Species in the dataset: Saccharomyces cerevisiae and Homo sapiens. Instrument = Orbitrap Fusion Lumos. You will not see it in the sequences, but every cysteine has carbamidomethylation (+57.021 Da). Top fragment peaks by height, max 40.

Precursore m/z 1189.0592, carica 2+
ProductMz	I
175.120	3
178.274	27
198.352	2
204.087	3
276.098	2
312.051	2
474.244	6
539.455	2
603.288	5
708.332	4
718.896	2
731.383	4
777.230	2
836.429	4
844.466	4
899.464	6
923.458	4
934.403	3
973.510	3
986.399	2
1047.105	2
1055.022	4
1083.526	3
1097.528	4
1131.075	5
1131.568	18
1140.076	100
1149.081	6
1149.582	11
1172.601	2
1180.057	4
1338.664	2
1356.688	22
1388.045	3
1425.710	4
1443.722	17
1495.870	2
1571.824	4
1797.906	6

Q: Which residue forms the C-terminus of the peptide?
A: R, arginine.

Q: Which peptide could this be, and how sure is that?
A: LGAGGGS(+79.97)PEKSPSAQELKEQGNR, probability 0.99

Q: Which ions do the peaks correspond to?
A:
y1 +R 175.120
y4 +QGN 474.244
y5 +E 603.288
y6 +K 731.383
y7 +L 844.466
y8 +E 973.510
y10 +AQ 1172.601
y12 +PS 1356.688
y13 +S 1443.722
y14 +K 1571.824
y16 +PE 1797.906
y16++ 899.464
b10 934.403
y12-H2O 1338.664
y13-H2O 1425.710
y21-H3PO4++ 1055.022
b9-H3PO4 708.332
b10-H3PO4 836.429
b11-H3PO4 923.458
precursor-H3PO4++ 1140.076
precursor-H2O++ 1180.057